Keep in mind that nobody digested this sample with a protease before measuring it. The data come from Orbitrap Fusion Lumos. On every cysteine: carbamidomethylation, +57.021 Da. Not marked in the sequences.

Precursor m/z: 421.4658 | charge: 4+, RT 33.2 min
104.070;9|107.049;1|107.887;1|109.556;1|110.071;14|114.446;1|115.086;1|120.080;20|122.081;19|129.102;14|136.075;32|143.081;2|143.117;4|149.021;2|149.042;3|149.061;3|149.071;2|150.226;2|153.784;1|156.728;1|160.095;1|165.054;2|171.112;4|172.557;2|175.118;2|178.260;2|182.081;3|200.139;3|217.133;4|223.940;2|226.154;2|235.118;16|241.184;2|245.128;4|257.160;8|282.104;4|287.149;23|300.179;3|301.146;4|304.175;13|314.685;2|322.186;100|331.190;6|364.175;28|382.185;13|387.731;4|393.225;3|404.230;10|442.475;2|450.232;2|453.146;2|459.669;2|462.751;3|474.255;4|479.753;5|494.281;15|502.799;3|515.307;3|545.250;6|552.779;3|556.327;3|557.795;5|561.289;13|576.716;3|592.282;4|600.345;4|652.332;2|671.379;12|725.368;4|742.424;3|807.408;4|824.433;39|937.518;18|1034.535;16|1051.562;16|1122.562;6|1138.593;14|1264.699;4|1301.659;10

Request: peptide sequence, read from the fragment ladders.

The precursor has m/z 421.4658 and charge 4+, which gives a neutral mass of 1681.834 Da.

y ions read from the C-terminal end; the starting point is water plus a proton (19.018):
y1 182.081: +163.063 = Y
y3 494.281: +312.200 = a gap consistent with R + R
y? 824.433: +330.152 = residues left unassigned
y? 937.518: +113.085 = L/I
y? 1051.562: +114.044 = N
y? 1138.593: +87.031 = S
y? 1301.659: +163.066 = Y
Final y -> MH+: 381.18 = residues left unassigned

The b-ion series, read from the N-terminus, with a start of 1.007 (one proton):
b2 235.118: +234.111 = perhaps A + Y, or F + S, or H + P (order unknown)
b3 382.185: +147.067 = F
b4 545.250: +163.065 = Y

Putting the steps together: {234.111}FYSNL{330.152}{312.200}Y. This is not a full sequence. L is written for L/I.

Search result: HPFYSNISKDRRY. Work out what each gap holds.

The gap of 234.111 is HP, calculated 234.112.
The gap of 330.152 is SKD, calculated 330.154.
The gap of 312.200 is RR, calculated 312.202.
Total: 1681.832 Da calculated, 1681.834 Da from the precursor.

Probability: 0.99
Fragment matches: 110.071 imm(H); 120.080 imm(F); 136.075 imm(Y); 182.081 y1; 217.133 int. PF-CO; 235.118 b2; 245.128 int. PF; 364.175 b3-H2O; 382.185 b3; 494.281 y3; 545.250 b4; 556.327 int. KDRR; 561.289 y9-NH3^2; 592.282 y4-NH3; 807.408 y6-NH3; 824.433 y6; 937.518 y7; 1034.535 y8-NH3; 1051.562 y8; 1138.593 y9; 1301.659 y10